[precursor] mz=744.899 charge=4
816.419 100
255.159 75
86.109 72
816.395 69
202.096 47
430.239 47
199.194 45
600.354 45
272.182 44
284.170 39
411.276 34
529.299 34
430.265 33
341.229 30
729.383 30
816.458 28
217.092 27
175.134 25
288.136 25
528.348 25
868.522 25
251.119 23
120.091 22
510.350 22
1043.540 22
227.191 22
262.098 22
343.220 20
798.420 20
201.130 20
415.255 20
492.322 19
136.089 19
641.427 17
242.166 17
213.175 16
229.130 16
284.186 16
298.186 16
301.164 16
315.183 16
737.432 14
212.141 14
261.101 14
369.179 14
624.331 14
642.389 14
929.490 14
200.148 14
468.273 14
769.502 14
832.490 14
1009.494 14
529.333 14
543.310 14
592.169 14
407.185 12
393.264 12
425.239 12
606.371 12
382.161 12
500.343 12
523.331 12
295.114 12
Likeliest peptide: IITTVLQVISNVIDYNM[Oxidation]NISEAVSAPR - 99%
Modifications: oxidation on M17; Formula: C130H218N34O43S; Matched intensity: 33%
Fragment annotation:
816.419 100 [y8]
255.159 75 [?]
86.109 72 [?]
816.395 69 [?]
202.096 47 [?]
430.239 47 [y4]
199.194 45 [?]
600.354 45 [y6]
272.182 44 [y2]
284.170 39 [?]
411.276 34 [b4-H2O]
529.299 34 [y5]
430.265 33 [?]
341.229 30 [?]
729.383 30 [y7]
816.458 28 [?]
217.092 27 [?]
175.134 25 [?]
288.136 25 [?]
528.348 25 [b5]
868.522 25 [b8]
251.119 23 [?]
120.091 22 [?]
510.350 22 [?]
1043.540 22 [y10]
227.191 22 [?]
262.098 22 [?]
343.220 20 [y3]
798.420 20 [y8-H2O]
201.130 20 [?]
415.255 20 [int. ITTV]
492.322 19 [?]
136.089 19 [?]
641.427 17 [b6]
242.166 17 [?]
213.175 16 [?]
229.130 16 [?]
284.186 16 [?]
298.186 16 [?]
301.164 16 [?]
315.183 16 [?]
737.432 14 [?]
212.141 14 [?]
261.101 14 [?]
369.179 14 [?]
624.331 14 [?]
642.389 14 [?]
929.490 14 [y9]
200.148 14 [?]
468.273 14 [?]
769.502 14 [b7]
832.490 14 [?]
1009.494 14 [?]
529.333 14 [?]
543.310 14 [?]
592.169 14 [?]
407.185 12 [?]
393.264 12 [?]
425.239 12 [?]
606.371 12 [?]
382.161 12 [?]
500.343 12 [a5]
523.331 12 [?]
295.114 12 [?]

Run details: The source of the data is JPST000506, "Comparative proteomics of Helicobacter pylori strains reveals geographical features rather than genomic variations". Proteins were cut into peptides with trypsin.